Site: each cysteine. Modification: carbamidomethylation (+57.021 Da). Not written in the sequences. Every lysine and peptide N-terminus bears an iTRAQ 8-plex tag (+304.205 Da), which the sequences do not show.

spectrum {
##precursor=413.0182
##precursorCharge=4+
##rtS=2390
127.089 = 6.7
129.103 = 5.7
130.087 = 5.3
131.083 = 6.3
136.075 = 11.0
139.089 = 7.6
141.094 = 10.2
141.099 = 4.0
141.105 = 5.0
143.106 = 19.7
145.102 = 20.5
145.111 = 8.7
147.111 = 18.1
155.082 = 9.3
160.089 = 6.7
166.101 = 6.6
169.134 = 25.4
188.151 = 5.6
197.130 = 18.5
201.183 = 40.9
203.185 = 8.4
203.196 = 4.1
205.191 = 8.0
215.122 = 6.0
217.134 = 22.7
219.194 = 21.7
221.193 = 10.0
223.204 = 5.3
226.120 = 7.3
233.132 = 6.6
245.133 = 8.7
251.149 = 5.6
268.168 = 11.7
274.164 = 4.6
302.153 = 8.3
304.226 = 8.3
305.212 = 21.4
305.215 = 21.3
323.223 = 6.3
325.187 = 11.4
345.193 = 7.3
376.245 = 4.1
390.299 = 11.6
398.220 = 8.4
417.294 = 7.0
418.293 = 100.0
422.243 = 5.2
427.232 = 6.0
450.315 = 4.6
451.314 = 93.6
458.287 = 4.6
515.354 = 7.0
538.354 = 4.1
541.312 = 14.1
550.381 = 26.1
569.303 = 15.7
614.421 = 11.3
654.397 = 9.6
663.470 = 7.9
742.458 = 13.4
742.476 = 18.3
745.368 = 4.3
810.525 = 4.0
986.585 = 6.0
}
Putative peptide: IPVAGPFLVK
ID confidence: 99%
Mass error: -6.1 ppm
Share of listed intensity explained: 40%
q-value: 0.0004
Protein match: Insulin-like growth factor 2 mRNA-binding protein 3 (Igf2bp3, Q9CPN8)
Protein positions: 27-36
Taxon: Mus musculus
Peak annotations: 305.212 [tag ion], 325.187 [PVAG internal], 390.299 [a(1)+], 418.293 [b(1)+], 451.314 [y(1)+], 515.354 [b(2)+], 550.381 [y(2)+], 569.303 [PVAGPF internal], 614.421 [b(3)+], 663.470 [y(3)+], 742.476 [b(5)+], 810.525 [y(4)+], 986.585 [b(7)+]

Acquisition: In terms of species, the sample is from Mus musculus. Conditions of this sample: material: cultured fibroblast cells; time: 24 h treatment; medium: DMEM with 10% fetal bovine serum; mixed in run: normal NIH-3T3 and Ras-transformed NIH-3T3 cells treated with vehicle (DMSO), geldanamycin, PU-H71 or pochoxime A. The peptides come from proteins digested with trypsin. Spectra were acquired on TripleTOF 5600.